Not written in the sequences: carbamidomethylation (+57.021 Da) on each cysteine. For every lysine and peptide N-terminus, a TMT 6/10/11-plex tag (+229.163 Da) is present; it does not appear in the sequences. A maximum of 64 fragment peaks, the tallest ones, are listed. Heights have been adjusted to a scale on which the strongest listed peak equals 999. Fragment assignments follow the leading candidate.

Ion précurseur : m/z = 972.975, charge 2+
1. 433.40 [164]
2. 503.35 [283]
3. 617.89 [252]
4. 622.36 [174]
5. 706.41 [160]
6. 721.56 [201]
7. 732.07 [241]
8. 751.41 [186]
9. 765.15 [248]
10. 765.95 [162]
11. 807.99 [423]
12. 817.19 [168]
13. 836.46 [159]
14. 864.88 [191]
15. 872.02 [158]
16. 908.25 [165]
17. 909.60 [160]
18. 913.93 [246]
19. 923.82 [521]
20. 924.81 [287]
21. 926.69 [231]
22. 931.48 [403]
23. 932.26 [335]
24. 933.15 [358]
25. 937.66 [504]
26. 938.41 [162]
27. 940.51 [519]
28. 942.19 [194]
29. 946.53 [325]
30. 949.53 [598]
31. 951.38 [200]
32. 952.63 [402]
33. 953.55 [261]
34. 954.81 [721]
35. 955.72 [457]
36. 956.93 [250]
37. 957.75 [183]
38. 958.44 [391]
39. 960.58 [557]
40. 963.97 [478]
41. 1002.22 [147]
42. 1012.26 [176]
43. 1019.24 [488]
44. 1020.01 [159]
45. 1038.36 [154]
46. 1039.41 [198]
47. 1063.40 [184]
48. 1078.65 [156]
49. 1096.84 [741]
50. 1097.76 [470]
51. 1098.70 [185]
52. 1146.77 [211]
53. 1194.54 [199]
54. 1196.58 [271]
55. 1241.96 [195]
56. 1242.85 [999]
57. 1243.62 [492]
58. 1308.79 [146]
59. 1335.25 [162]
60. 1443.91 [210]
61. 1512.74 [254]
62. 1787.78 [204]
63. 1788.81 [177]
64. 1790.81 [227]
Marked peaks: 433.40 = y5+ | 751.41 = y9+ | 836.46 = b8+ | 951.38 = y11+ | 963.97 = p-H2O++ | 1038.36 = y12+ | 1063.40 = b11-H2O+ | 1194.54 = b12+ | 1196.58 = y14+ | 1308.79 = b14+ | 1512.74 = b16+
Best match: GGSGGGFSASSLGGGFGGGSR (prob. 90%)
Mods: only the fixed ones
Elemental formula: C78[13C]4H126N25[15N]O29
Matched intensity: 13%
Bonds covered: 7 of 20
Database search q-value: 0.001
Source protein: Keratin, type I cytoskeletal 9 (KRT9, P35527)
Species: Homo sapiens
Precursor neutral mass: 1943.935 Da
Peptide ends: one end was not made by the enzyme
Stretches of unproven order: G1-F7, S11-L12, G15-F16, G17-R21

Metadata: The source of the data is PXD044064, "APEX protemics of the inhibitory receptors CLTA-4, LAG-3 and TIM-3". The sample material stems from Mus musculus. The sample: strain: CL4 TCR transgenic BALB/c; material: CD8+ cytotoxic T cells; medium: IL-2 medium; extract: streptavidin pull-down of APEX2 biotinylated proteins. Digested with trypsin. The instrument was Orbitrap Fusion, and the fragmentation method was CID. Fragment m/z values are accurate only to about 0.5.